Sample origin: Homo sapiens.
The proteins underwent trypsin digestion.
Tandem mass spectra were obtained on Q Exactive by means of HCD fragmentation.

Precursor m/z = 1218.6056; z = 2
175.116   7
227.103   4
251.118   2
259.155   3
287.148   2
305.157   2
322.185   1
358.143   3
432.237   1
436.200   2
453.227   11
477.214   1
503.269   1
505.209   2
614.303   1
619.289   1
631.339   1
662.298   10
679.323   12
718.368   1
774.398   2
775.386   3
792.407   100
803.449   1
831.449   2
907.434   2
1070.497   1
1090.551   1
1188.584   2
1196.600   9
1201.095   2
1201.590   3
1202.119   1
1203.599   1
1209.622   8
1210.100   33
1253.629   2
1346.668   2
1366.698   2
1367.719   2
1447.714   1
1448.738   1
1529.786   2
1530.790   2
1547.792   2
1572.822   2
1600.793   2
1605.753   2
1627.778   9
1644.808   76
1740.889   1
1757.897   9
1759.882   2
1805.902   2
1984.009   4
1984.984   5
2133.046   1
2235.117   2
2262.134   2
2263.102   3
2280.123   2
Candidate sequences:
  RFQAQSLGTTYIYDIPEMFR: 99%
Modified residues: none | Calculated mass: 2435.1944 Da | Error: +0.9 ppm | Intensity explained: 89% | Bonds covered: 17 of 19 | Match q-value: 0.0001 | Neutral mass: 2435.197 Da | Order not fixed by the main ion series: G8-T9, P16-E17
Matched peaks:
175.116 → y1
322.185 → y2
453.227 → y3
679.323 → y5
792.407 → y6
907.434 → y7
1070.497 → y8
1346.668 → y10
1447.714 → y11
1605.753 → y13
1805.902 → y15
2133.046 → y18
2280.123 → y19
432.237 → b3
503.269 → b4
631.339 → b5
718.368 → b6
831.449 → b7
1090.551 → b10
1253.629 → b11
1366.698 → b12
1529.786 → b13
1644.808 → b14
1757.897 → b15
1984.009 → b17
2262.134 → b19
305.157 → y2-NH3
436.200 → y3-NH3
662.298 → y5-NH3
774.398 → y6-H2O
775.386 → y6-NH3
2263.102 → y19-NH3
287.148 → b2-NH3
614.303 → b5-NH3
1627.778 → b14-NH3
1740.889 → b15-NH3
1209.622 → prec-H2O 2+
1210.100 → prec-NH3 2+
227.103 → int. PE
358.143 → int. PEM
505.209 → int. PEMF
1530.790 → b13 M+1